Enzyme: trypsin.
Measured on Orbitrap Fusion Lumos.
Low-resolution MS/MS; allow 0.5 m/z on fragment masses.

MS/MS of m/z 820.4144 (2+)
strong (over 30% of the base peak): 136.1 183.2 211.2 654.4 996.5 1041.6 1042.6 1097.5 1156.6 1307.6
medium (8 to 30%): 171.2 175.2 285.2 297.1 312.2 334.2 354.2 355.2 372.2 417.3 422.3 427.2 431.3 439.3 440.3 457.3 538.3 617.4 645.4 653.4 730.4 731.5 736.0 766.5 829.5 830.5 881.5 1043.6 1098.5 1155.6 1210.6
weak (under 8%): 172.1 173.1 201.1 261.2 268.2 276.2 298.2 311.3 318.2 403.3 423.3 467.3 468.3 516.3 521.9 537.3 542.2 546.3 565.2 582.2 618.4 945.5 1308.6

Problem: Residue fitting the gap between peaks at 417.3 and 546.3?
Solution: They sit 129.0 apart, and that matches glutamate (E) (residue mass 129.0).

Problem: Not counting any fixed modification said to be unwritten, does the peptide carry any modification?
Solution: No modifications to list.

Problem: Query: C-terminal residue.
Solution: R = arginine.

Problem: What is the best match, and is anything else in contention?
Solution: EANGLNPDVLAEIER
Certainty: 0.99
Not ruled out: none

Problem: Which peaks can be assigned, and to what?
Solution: 175.2 -> y1; 417.3 -> y3; 546.3 -> y4; 617.4 -> y5; 730.4 -> y6; 829.5 -> y7; 1041.6 -> y9; 1155.6 -> y10; 201.1 -> b2; 372.2 -> b4; 654.4 -> y12-H2O²⁺; 183.2 -> b2-H2O; 297.1 -> b3-H2O; 354.2 -> b4-H2O; 467.3 -> b5-H2O; 582.2 -> b6-NH3; 457.3 -> a5; 618.4 -> y5 M+1